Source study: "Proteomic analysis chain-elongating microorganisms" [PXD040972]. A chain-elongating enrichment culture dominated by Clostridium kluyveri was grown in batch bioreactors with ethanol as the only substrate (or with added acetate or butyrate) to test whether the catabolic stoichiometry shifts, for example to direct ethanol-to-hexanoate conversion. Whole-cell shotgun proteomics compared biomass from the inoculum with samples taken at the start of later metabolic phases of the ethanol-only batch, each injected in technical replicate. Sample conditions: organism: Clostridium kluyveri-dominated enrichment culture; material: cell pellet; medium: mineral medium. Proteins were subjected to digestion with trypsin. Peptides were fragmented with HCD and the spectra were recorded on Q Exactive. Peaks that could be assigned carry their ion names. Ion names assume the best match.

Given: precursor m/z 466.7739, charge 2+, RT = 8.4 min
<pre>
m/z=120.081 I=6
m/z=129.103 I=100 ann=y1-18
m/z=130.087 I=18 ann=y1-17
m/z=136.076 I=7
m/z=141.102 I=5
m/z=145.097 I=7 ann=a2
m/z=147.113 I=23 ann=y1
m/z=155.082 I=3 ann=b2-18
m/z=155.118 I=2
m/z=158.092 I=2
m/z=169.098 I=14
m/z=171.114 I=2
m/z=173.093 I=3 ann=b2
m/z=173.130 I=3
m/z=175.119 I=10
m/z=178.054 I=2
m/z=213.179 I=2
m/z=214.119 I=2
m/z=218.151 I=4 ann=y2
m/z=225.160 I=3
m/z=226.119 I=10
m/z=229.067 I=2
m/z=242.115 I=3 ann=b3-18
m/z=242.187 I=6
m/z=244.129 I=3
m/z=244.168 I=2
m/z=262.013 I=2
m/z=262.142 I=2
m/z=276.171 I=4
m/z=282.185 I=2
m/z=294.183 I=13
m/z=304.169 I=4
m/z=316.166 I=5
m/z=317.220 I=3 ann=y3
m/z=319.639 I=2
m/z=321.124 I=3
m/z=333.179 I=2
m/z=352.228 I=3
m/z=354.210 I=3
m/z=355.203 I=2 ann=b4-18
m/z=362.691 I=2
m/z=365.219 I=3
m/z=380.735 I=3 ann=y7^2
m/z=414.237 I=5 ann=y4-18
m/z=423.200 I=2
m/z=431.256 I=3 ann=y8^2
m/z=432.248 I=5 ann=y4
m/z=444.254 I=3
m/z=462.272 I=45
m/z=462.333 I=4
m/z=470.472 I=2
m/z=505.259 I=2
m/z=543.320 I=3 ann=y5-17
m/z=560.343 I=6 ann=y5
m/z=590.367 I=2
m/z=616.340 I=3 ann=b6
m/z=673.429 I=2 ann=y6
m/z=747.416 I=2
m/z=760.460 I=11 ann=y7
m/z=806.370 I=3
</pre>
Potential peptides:
  ATSIKDVAK	firm, 99%
Chemical formula: C40H73N11O14 | Calculated mass: 931.5338 Da | Precursor mass error: -0.6 ppm | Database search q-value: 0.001 | Residues the ladder does not order: none